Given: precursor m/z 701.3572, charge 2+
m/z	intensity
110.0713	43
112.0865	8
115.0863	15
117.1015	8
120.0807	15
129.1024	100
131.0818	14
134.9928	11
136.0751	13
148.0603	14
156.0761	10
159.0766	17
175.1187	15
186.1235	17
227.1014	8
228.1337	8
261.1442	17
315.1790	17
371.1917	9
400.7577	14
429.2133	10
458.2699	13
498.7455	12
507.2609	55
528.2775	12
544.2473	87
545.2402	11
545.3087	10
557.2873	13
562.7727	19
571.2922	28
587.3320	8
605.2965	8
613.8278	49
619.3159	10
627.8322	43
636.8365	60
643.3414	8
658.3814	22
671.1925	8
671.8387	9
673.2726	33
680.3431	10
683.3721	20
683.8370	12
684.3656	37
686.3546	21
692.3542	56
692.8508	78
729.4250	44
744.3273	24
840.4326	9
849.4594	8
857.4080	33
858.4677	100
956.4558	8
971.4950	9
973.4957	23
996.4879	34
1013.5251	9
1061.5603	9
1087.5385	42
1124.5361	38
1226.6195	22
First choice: SARNDEALRQLE
How sure: 0.99
Modifications: none
Chemical formula: C56H96N20O22
Monoisotopic mass: 1400.7008 Da
Error: -0.7 ppm
Share of listed intensity explained: 56%
Backbone bonds with an ion: 10 of 11
Observed mass: 1400.700 Da
Fragment assignments:
y7 858.4677
b5 544.2473
prec-NH3++ 692.8508
prec-H2O++ 692.3542
b9++ 507.2609
y6 729.4250
b11++ 627.8322
y9 1087.5385
b10-NH3 1124.5361
b9-NH3 996.4879
b8 857.4080
b10++ 571.2922
b7 744.3273
y8 973.4957
y10-NH3 1226.6195
b10-NH3++ 562.7727
y2 261.1442
b2 159.0766
b3 315.1790
a2 131.0818
y1 148.0603
b9-NH3++ 498.7455
y4-NH3 528.2775
b11-NH3++ 619.3159
y4 545.3087
y3-H2O 371.1917
immonium R-NH3 112.0865

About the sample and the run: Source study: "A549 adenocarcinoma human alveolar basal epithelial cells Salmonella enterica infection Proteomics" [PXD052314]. Species listed for the study: Escherichia coli and Homo sapiens. Conditions of this sample: strain: A549; material: cells. Note that the peptides were measured with no protease digestion. Data were collected with HCD fragmentation on Orbitrap Exploris 480.